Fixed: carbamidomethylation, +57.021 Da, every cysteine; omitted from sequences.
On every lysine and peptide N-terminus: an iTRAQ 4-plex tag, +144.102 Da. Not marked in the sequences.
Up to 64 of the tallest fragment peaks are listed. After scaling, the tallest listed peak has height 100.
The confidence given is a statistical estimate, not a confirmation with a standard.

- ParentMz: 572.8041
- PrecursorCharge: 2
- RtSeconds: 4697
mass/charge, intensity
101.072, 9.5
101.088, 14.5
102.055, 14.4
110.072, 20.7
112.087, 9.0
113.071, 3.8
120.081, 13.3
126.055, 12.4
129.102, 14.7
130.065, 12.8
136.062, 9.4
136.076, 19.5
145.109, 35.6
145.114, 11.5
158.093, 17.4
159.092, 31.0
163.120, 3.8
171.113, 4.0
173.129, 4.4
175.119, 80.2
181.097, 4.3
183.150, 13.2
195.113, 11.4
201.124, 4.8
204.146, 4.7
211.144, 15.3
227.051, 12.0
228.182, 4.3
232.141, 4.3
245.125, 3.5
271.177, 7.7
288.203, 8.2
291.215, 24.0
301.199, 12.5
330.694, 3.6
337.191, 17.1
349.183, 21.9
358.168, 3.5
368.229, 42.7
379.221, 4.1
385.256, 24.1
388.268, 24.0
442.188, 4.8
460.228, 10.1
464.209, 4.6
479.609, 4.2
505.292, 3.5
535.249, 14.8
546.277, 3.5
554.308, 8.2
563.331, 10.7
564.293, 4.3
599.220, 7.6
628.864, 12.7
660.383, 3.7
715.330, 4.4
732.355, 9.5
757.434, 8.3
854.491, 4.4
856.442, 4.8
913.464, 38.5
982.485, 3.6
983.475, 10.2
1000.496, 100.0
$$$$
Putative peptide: SGGNNWPLR
Certainty: near certain, 99%
Mods: only the fixed ones; Calculated mass: 1143.5907 Da; Precursor mass error: +2.6 ppm; Bond coverage: 6 of 8; Observed mass: 1143.594 Da; Residues the ladder does not order: G3-N4, N5-W6
Fragment assignments: y1 +R 175.119, y2 +L 288.203, y3 +P 385.256, y7 856.442, y8 +G 913.464, b1 +S 232.141, b4 +GGN 460.228, y1-17 158.093, y2-17 271.177, y3-17 368.229, y4-17 554.308, a1 204.146, precursor-17^2+ 564.293, imm. R-17 112.087, imm. W 159.092, intact tag 145.109

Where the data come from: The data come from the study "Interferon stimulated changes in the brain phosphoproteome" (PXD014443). Origin (species): Mus musculus. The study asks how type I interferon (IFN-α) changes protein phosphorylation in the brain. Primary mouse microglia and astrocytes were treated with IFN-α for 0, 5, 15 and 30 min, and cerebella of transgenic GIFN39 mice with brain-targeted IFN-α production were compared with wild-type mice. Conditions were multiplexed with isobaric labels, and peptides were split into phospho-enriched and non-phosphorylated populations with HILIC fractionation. Experimental condition: material: primary astrocytes; extract: singly phosphorylated peptides; fraction: 2. The digest was prepared with trypsin. What were the spectra measured on? Q Exactive.